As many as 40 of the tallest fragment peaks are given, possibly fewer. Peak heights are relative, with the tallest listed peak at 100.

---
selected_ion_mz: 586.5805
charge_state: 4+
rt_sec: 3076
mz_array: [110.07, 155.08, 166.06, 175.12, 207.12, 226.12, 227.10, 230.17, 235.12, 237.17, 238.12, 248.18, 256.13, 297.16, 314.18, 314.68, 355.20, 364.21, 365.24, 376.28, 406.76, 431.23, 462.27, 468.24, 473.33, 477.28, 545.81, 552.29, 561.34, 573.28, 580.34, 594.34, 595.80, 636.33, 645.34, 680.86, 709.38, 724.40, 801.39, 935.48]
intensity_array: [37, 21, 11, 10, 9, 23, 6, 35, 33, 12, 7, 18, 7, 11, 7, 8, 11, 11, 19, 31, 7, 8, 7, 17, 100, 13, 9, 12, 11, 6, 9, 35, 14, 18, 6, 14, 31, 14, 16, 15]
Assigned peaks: y1 = 376.28, y2 = 473.33, y2(2+) = 237.17, b3 = 580.34, b4 = 709.38, b4(2+) = 355.20, b6 = 935.48, b6(2+) = 468.24, b8(2+) = 552.29, b9(2+) = 595.80, b10(2+) = 645.34, b11(2+) = 680.86, b10-H2O(2+) = 636.33, internal-PG = 155.08, internal-PGA = 226.12, internal-EP = 227.10, internal-PAS-H2O = 238.12, internal-PAS = 256.13, internal-PGAA = 297.16, imm H = 110.07, whole tag = 230.17
Candidate: [TMT6plex]-VNHEPEPASVATPGAALPK[TMT6plex]
Conf.: 0.99
Modified residues: a TMT 6/10/11-plex tag on the N-terminus and a TMT 6/10/11-plex tag on K19 | Chemical formula: C99[13C]8H173N25[15N]2O31 | Calculated monoisotopic mass: 2342.3000 Da | Precursor mass error: -3.0 ppm | Matched intensity: 63% | Bonds covered: 9 of 18 | Protein match: Myc box-dependent-interacting protein 1 (BIN1, A0A3Q2KPL5) | Organism: Equus caballus | Neutral mass: 2342.293 Da | Order not fixed by the main ion series: V1-H3, P5-E6, P7-A8, T12-L17

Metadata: Species sampled: Equus caballus. Sample conditions: strain: Warmblood; material: gluteus medius muscle; mixed groups: myofibrillar myopathy and control horses in one TMT10 set; extract: RIPA buffer protein extract, tryptic peptides. Protein digestion was performed with trypsin. MS instrument: Q Exactive HF.